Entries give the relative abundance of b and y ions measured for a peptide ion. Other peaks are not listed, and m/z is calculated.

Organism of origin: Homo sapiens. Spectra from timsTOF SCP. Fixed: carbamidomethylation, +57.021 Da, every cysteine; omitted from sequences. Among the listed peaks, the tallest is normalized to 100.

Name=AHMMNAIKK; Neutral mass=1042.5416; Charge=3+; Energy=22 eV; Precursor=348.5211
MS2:
340.144 : 100% b3,
388.292 : 14% y3,
459.329 : 50% y4,
471.184 : 32% b4,
573.372 : 38% y5,
585.227 : 45% b5,
656.264 : 48% b6,
704.412 : 70% y6,
835.453 : 28% y7

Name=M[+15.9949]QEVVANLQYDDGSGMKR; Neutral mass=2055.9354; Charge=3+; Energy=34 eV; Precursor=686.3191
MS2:
318.168 : 86% y6++,
491.276 : 76% y4,
504.212 : 82% b4,
578.756 : 89% y10++,
603.281 : 18% b5,
635.298 : 100% y11++,
727.838 : 98% y13++,
750.356 : 61% y7,
777.372 : 74% y14++,
826.907 : 73% y15++,
865.383 : 34% y8,
891.428 : 94% y16++,
901.445 : 59% b8,
1028.447 : 58% y9

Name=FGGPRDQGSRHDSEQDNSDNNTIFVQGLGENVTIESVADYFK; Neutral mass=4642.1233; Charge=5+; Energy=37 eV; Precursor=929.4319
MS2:
457.245 : 31% y3,
536.271 : 94% y9++,
572.271 : 58% y4,
586.795 : 79% y10++,
630.299 : 42% b6,
643.309 : 76% y5,
693.351 : 94% y12++,
742.377 : 31% y6,
786.383 : 37% y14++,
829.409 : 26% y7,
871.436 : 64% y16++,
885.383 : 60% b16++,
935.465 : 42% y17++,
942.404 : 99% b17++,
958.452 : 79% y8,
985.920 : 51% b18++,
1043.434 : 31% b19++,
1058.513 : 100% b10,
1058.533 : 62% y19++,
1071.536 : 30% y9,
1100.455 : 49% b20++,
1172.583 : 60% y10,
1208.001 : 64% b22++,
1338.077 : 46% b24++

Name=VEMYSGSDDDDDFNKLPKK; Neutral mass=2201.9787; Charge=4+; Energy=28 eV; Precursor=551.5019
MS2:
360.159 : 67% b3,
372.261 : 96% y3,
485.345 : 41% y4,
495.293 : 91% y8++,
552.806 : 69% y9++,
610.320 : 43% y10++,
613.440 : 63% y5,
667.833 : 100% y11++,
725.346 : 76% y12++,
768.862 : 82% y13++,
840.889 : 61% y15++,
874.551 : 73% y7,
989.578 : 15% y8

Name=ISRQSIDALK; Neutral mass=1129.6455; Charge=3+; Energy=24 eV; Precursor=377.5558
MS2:
260.197 : 29% y2,
331.234 : 75% y3,
446.261 : 81% y4,
485.283 : 47% b4,
509.288 : 100% y9++,
572.315 : 62% b5,
774.436 : 25% y7,
800.426 : 8% b7,
871.463 : 58% b8